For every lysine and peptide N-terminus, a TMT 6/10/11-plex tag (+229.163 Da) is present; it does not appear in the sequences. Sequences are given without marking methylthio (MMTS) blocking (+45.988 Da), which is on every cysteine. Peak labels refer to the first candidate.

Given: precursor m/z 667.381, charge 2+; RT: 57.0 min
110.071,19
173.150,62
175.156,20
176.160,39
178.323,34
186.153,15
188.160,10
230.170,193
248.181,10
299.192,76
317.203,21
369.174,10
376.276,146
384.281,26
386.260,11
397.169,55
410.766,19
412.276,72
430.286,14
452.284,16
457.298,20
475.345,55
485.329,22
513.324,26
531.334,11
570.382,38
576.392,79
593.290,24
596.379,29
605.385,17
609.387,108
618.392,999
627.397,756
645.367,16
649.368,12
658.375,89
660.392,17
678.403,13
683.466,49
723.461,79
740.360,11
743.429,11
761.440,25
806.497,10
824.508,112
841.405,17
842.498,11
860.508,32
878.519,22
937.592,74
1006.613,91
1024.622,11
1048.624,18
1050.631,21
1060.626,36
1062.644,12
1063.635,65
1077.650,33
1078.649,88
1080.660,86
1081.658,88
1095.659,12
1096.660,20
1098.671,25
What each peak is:
ion	m/z
y1 +K	376.276
y2 +V	475.345
y3 +T	576.392
y4 +F	723.461
y5 +T	824.508
y6 +I	937.592
b1 +S[Phospho]	397.169
y5-H2O	806.497
b2-H3PO4	412.276
b3-H3PO4	513.324
b3-H2O	593.290
b4-H3PO4	660.392
b4-H2O	740.360
b5-H3PO4	761.440
b5-H2O	841.405
b6-H3PO4	860.508
a1	369.174
prec-H3PO4^2	618.392
prec-H2O^2	658.375
cleaved tag	230.170
Best match: S[Phospho]ITFTVK
Confidence in the match: firm, 99%
Close rivals: none
Mods: phosphorylation on S1; Matched intensity: 50%; Backbone bonds with an ion: 6 of 6; Protein: Titin (Ttn, A2ASS6); Residues the ladder does not order: none

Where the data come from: Origin (species): Mus musculus. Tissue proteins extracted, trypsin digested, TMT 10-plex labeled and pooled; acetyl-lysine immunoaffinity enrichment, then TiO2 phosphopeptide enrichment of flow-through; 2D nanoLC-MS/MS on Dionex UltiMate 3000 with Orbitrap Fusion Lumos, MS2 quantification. The digesting enzyme was trypsin. Spectra from Orbitrap Fusion Lumos.